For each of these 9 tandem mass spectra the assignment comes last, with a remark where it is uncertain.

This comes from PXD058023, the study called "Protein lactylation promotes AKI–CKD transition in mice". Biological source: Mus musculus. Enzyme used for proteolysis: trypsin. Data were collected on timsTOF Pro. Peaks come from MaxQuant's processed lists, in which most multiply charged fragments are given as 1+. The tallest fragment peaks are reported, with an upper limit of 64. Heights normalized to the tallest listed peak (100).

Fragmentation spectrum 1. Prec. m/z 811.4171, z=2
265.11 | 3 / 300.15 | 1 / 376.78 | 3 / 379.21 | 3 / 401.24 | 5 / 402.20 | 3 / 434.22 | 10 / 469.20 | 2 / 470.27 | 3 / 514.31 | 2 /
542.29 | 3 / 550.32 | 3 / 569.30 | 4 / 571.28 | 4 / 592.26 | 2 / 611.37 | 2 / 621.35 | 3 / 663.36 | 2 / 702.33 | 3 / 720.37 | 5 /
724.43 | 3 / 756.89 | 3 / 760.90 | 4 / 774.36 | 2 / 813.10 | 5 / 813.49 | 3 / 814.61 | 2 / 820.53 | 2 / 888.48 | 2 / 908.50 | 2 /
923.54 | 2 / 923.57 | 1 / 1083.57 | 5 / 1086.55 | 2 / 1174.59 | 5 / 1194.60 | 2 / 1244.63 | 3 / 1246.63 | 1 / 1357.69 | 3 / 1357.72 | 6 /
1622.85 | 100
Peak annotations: 434.22 [y4] | 571.28 [y5] | 702.33 [y6] | 1086.55 [y9] | 1244.63 [y11] | 1357.72 [y12] | 760.90 [y13++] | 265.11 [b2]
ID: TYLASVK(+86.04)AMHEASK
Reliability: 0.85
Share of listed intensity explained: 15%
Order not fixed by the main ion series: A4-S5, V6-A8, E11-K14

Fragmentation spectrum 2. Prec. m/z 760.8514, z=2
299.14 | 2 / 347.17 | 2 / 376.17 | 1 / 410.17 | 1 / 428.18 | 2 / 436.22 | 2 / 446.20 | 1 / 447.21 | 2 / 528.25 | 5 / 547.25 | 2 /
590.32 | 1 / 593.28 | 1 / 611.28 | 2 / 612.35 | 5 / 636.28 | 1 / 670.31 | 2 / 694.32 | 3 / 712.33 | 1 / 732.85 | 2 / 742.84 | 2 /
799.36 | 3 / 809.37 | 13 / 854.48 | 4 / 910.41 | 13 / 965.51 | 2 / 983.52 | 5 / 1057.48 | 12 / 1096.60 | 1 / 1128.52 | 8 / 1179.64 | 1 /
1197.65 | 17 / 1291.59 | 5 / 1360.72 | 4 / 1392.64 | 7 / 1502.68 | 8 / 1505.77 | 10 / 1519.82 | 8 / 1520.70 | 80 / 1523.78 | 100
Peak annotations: 528.25 [y3] | 809.37 [y6] | 910.41 [y7] | 1057.48 [y8] | 1128.52 [y9] | 1291.59 [y10] | 1392.64 [y11] | 611.28 [b6] | 712.33 [b7] | 447.21 [y7-NH3++] | 446.20 [b5-H2O] | 593.28 [b6-H2O] | 694.32 [b7-H2O] | 1520.70 [p]
ID: GATYAFTGSHYW(+3.99)R
Reliability: 0.85
Share of listed intensity explained: 44%
Order not fixed by the main ion series: G1-A2, G8-H10, Y11-R13

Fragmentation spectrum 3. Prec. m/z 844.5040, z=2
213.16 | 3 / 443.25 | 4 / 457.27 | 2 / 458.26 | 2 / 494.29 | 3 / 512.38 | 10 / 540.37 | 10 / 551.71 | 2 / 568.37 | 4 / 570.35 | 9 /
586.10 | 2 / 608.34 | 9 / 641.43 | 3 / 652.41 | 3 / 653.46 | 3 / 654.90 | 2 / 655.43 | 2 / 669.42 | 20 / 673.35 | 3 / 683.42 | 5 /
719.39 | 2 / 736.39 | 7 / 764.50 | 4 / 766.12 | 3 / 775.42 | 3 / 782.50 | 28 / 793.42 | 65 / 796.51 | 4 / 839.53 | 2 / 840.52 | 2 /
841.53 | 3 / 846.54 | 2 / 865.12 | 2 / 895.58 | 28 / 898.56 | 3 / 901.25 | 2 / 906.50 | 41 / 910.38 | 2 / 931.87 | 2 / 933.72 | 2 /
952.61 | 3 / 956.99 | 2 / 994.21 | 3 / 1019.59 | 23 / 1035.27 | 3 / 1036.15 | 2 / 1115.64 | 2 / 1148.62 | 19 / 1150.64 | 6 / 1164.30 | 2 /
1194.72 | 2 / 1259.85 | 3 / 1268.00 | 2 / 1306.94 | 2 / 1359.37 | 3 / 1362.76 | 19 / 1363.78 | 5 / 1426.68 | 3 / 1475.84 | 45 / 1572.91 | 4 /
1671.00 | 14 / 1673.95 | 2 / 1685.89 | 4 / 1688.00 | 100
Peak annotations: 494.29 [y4] | 608.34 [y5] | 736.39 [y6] | 793.42 [y7] | 906.50 [y8] | 1019.59 [y9] | 1148.62 [y10] | 1362.76 [y11] | 1475.84 [y12] | 213.16 [b2] | 540.37 [b4] | 669.42 [b5] | 782.50 [b6] | 895.58 [b7] | 952.61 [b8] | 1194.72 [b10] | 764.50 [b6-H2O] | 512.38 [a4] | 1688.00 [p] | 457.27 [internal LK(+86.04)E] | 570.35 [internal LLK(+86.04)E]
ID: VLLK(+86.04)EILGQNLFSK
Reliability: 0.90
Share of listed intensity explained: 77%
Order not fixed by the main ion series: V1-L2, L11-K14

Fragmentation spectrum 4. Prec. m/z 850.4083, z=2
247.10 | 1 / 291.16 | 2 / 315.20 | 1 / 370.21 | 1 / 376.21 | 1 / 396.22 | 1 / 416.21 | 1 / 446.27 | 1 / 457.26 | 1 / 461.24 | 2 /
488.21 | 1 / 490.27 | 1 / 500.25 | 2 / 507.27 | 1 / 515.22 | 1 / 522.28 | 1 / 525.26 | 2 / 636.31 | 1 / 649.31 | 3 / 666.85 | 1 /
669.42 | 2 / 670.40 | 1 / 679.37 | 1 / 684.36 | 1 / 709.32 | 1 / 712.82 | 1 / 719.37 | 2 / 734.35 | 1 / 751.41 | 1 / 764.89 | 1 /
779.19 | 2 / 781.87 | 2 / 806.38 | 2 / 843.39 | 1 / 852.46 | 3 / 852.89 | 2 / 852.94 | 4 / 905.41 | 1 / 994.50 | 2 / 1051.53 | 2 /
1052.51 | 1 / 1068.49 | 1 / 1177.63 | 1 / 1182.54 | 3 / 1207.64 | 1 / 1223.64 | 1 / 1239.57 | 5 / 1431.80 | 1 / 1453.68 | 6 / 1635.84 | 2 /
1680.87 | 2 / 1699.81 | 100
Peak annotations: 507.27 [y5] | 994.50 [y10] | 1051.53 [y11] | 1182.54 [y12] | 1239.57 [y13] | 1453.68 [y14] | 461.24 [b3] | 649.31 [b5] | 500.25 [b4-H2O] | 1699.81 [p]
ID: M(+15.99)VK(+86.04)GMGGAMDLVSSSK
Reliability: 0.40

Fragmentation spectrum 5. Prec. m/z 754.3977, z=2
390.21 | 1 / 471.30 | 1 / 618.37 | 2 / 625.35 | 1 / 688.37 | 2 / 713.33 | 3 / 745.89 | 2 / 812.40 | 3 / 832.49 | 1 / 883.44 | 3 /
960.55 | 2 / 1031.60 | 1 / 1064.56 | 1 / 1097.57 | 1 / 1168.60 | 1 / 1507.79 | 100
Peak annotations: 471.30 [y4] | 618.37 [y5] | 832.49 [y6] | 960.55 [y7] | 1031.60 [y8] | 745.89 [p-NH3++] | 1507.79 [p]
ID: AEEFAQK(+86.04)FNIPK
Reliability: 0.40

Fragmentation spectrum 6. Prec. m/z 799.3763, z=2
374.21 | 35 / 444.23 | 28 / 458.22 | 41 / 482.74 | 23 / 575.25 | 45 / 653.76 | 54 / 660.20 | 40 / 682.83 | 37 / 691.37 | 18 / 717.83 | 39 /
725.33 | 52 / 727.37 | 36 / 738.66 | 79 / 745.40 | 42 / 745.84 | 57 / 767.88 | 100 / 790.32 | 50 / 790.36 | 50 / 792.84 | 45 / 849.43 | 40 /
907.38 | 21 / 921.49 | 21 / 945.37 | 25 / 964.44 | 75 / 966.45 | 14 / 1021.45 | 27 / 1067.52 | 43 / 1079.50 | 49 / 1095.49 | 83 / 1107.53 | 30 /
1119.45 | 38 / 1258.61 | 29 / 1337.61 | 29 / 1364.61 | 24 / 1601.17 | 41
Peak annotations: 691.37 [y5] | 849.43 [y7] | 964.44 [y8] | 482.74 [y8++] | 1095.49 [y9] | 1337.61 [y11] | 374.21 [b3] | 907.38 [b8] | 1364.61 [b11] | 790.36 [p-H2O++] | 458.22 [internal ENK(+86.04)]
ID: LM(+15.99)IEMDGTENK(+86.04)SK
Reliability: 0.75
Competing matches: LM(+15.99)IEMDGTENKSK(+86.04) (prob. 0.10)

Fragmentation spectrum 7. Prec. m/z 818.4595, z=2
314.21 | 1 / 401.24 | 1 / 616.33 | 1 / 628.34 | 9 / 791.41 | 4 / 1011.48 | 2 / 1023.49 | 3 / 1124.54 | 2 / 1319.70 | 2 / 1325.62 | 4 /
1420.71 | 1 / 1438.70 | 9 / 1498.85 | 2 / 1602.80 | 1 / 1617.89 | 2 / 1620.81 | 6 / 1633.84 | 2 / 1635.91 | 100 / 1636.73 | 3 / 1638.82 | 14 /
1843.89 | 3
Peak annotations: 1498.85 [y13] | 1635.91 [p]
ID: HQAVLKEIQDAVAK(+86.04)
Reliability: 0.25
Competing matches: HQAVLK(+86.04)EIQDAVAK (prob. 0.10)

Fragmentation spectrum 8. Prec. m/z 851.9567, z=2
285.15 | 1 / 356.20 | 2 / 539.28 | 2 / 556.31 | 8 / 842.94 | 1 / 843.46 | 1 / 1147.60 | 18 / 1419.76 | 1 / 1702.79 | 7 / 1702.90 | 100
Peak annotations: 1147.60 [y10] | 285.15 [b3] | 356.20 [b4] | 556.31 [b5] | 539.28 [b5-NH3] | 842.94 [p-H2O++] | 843.46 [p-NH3++] | 1702.90 [p]
ID: ANVAK(+72.02)PGLVDDFEKK
Reliability: 0.40

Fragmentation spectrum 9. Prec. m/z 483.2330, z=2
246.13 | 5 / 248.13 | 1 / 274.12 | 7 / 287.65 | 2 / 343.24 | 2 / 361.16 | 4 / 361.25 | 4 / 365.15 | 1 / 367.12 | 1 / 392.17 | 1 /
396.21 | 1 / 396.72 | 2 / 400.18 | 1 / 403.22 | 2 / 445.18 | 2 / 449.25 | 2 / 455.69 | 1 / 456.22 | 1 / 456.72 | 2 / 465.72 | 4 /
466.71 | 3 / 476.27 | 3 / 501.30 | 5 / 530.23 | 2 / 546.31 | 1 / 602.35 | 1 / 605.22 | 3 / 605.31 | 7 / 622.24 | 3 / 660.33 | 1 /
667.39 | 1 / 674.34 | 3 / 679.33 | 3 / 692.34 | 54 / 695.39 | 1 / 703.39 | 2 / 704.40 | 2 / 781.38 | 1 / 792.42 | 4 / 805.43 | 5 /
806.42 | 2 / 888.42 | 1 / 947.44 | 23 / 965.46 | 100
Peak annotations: 361.25 [y2] | 476.27 [y3] | 605.31 [y4] | 692.34 [y5] | 805.43 [y6] | 403.22 [y6++] | 274.12 [b2] | 361.16 [b3] | 605.22 [b5] | 343.24 [y2-H2O] | 674.34 [y5-H2O] | 246.13 [a2] | 965.46 [p]
ID: C(+57.02)LSEDK(+86.04)K
Reliability: 0.80
Competing matches: C(+57.02)LSEDKK(+86.04) (prob. 0.05)